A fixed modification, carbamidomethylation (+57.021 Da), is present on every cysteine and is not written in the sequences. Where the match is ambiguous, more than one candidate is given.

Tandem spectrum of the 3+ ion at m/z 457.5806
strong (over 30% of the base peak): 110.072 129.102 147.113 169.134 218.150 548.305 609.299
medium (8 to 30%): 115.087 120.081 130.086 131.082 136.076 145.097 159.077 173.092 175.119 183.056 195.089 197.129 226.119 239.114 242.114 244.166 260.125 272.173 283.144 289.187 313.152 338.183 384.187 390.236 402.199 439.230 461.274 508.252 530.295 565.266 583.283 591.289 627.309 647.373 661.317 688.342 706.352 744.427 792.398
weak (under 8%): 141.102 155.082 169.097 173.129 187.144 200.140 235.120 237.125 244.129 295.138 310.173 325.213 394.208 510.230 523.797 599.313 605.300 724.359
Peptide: VTHTSTPVSATAAK, 0.99
PTMs: none | Formula: C58H99N17O21 | Calculated mass: 1369.7201 Da | Mass error: -0.1 ppm | Matched intensity: 69% | Bonds covered: 10 of 13 | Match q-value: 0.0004 | Order not shown by the fragments: V1-H3, S5-T6
Ion assignments: 110.07 is imm H, 129.10 is y1-H2O, 130.09 is y1-NH3, 131.08 is internal-SA-CO, 145.10 is y3++, 147.11 is y1, 155.08 is internal-AT-H2O, 159.08 is internal-SA, 169.13 is internal-PV-CO, 173.09 is internal-AT, 173.13 is a2, 197.13 is internal-PV, 200.14 is y2-H2O, 218.15 is y2, 226.12 is internal-ATA-H2O, 239.11 is internal-TH, 242.11 is internal-SAT-H2O, 244.13 is internal-ATA, 260.13 is internal-SAT, 289.19 is y3, 338.18 is b3, 390.24 is y4, 439.23 is b4, 461.27 is y5, 508.25 is b5-H2O, 530.30 is y6-H2O, 548.31 is y6, 599.31 is a6, 609.30 is b6-H2O, 627.31 is b6, 647.37 is y7, 706.35 is b7-H2O, 724.36 is b7, 744.43 is y8

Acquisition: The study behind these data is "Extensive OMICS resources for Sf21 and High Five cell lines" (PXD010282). Species listed for the study: Spodoptera frugiperda and Trichoplusia ni. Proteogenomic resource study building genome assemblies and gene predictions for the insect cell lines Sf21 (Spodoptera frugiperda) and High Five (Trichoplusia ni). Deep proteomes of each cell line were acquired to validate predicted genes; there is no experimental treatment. The protease here was trypsin. Fragment m/z values are singly charged equivalents where a charge could be assigned, and as recorded otherwise.